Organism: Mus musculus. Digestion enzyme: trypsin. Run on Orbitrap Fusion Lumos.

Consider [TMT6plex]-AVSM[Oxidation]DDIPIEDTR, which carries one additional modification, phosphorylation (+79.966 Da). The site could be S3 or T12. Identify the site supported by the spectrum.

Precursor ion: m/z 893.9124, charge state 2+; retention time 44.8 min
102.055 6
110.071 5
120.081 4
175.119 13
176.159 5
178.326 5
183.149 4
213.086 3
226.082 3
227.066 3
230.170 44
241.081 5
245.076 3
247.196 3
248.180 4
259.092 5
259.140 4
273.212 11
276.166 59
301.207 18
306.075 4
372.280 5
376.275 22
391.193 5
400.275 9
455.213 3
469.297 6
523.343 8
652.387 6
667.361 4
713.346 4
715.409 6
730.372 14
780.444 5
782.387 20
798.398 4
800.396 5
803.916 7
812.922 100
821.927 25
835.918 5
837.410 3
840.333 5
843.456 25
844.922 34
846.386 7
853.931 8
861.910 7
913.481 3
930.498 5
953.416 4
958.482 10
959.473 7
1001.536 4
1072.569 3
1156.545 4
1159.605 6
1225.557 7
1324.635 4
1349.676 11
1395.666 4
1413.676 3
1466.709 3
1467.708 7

S3 fits y_2 at 276.166, y_6 at 730.372 and y_7 at 843.456; the alternative, T12, fails to. The peptide is [TMT6plex]-AVS[Phospho]M[Oxidation]DDIPIEDTR, with the modification on S3.

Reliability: 99%
Matched peaks: y_2 276.17 | cleaved tag 230.17 | prec-H3PO4^2 844.92 | y_7 843.46 | b_1 301.21 | y_6 730.37 | y_1 175.12 | a_1 273.21 | y_8 958.48 | b_2 400.28 | b_6-H3PO4 846.39 | prec-CH4SO^2 861.91 | b_7-H3PO4 959.47 | b_3-H3PO4 469.30 | E immonium 102.06 | a_2 372.28 | y_3 391.19 | y_6-NH3 713.35 | y_10-CH4SO 1156.55 | y_2-NH3 259.14 | b_11-H3PO4 1413.68 | PIED internal 455.21